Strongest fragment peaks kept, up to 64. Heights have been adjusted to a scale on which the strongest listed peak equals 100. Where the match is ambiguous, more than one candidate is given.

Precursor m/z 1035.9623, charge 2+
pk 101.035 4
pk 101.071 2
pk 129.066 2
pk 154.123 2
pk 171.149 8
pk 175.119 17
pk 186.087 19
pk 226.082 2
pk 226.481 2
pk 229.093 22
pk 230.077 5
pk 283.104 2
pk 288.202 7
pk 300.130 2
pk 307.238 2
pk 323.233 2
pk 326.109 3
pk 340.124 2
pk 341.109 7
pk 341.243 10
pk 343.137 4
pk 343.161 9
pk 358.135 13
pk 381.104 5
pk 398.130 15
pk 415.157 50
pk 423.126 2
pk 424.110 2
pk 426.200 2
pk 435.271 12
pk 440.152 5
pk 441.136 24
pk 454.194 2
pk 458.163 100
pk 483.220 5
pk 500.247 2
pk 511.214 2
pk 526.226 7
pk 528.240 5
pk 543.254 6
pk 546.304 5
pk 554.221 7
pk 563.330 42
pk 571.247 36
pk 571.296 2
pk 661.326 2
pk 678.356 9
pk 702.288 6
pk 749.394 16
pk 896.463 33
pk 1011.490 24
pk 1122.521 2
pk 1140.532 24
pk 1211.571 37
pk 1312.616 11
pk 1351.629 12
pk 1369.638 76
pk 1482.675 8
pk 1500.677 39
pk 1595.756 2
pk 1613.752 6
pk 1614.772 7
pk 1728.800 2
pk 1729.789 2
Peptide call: (+43.01)-GQNDLMGTAEDFADQFLR - medium, 80%; other - very low, 20%
Precursor neutral mass: 2069.910 Da
Fragment ions:
m/z 175.119: y1
m/z 288.202: y2
m/z 435.271: y3
m/z 563.330: y4
m/z 678.356: y5
m/z 749.394: y6
m/z 896.463: y7
m/z 1011.490: y8
m/z 1140.532: y9
m/z 1211.571: y10
m/z 1312.616: y11
m/z 1369.638: y12
m/z 1500.677: y13
m/z 1613.752: y14
m/z 1728.800: y15
m/z 101.035: b1
m/z 229.093: b2
m/z 343.137: b3
m/z 458.163: b4
m/z 571.247: b5
m/z 702.288: b6
m/z 546.304: y4-NH3
m/z 661.326: y5-NH3
m/z 1122.521: y9-H2O
m/z 1351.629: y12-H2O
m/z 1482.675: y13-H2O
m/z 1595.756: y14-H2O
m/z 326.109: b3-NH3
m/z 440.152: b4-H2O
m/z 441.136: b4-NH3
m/z 554.221: b5-NH3
m/z 543.254: a5
m/z 230.077: internal ND
m/z 343.161: internal NDL
m/z 358.135: internal QND
m/z 101.071: Imm-Q
m/z 1729.789: y15 iso1

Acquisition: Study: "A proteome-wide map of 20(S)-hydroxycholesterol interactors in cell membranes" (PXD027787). The sample under study is from Mus musculus. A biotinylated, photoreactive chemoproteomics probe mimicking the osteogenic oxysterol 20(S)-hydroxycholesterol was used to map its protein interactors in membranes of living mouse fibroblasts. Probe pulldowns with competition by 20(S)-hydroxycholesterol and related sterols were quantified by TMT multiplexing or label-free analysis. enzyme=trypsin. Fragmented using HCD.